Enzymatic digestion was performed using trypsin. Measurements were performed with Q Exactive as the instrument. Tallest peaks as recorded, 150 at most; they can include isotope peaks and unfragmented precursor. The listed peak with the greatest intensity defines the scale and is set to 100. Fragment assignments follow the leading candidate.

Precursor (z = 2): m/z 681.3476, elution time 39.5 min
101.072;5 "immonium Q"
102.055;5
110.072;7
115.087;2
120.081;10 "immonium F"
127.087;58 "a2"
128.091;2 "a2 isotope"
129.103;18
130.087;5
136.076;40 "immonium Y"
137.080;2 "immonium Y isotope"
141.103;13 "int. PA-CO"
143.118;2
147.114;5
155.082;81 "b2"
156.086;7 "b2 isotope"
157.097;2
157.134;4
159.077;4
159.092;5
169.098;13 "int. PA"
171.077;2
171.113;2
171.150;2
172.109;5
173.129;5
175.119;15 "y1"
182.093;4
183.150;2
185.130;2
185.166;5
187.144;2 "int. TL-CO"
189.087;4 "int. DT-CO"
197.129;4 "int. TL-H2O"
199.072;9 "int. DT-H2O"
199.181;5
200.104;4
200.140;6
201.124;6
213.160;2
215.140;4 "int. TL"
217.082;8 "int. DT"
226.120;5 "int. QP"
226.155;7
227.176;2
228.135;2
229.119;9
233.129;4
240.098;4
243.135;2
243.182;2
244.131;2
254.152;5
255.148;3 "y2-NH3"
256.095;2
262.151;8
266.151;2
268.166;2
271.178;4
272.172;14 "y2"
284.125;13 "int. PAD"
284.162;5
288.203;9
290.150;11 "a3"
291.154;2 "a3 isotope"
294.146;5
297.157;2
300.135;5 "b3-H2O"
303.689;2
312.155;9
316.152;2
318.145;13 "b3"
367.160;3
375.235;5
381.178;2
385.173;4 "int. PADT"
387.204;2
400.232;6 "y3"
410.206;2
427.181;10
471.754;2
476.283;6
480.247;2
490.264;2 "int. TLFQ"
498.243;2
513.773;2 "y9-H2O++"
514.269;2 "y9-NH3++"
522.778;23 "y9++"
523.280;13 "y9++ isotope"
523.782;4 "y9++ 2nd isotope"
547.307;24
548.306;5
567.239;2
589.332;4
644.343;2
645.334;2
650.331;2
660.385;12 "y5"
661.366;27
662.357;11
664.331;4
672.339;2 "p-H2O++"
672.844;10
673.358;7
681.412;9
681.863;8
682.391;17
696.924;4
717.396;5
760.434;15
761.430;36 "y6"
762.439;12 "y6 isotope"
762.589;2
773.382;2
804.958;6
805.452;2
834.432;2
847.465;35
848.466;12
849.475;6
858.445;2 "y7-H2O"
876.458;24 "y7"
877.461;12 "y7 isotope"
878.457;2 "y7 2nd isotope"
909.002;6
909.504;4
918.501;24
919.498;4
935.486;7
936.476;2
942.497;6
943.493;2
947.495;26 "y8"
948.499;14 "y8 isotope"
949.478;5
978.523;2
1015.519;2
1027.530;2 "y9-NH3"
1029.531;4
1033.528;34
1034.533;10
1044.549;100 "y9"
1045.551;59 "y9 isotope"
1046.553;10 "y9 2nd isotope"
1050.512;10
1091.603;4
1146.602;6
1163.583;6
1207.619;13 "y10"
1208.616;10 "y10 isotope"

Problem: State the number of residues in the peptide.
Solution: The peptide has 12 residues.

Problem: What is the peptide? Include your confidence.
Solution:
1. GPYPADTLFQPR [0.99]

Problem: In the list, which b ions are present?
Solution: b2 and b3.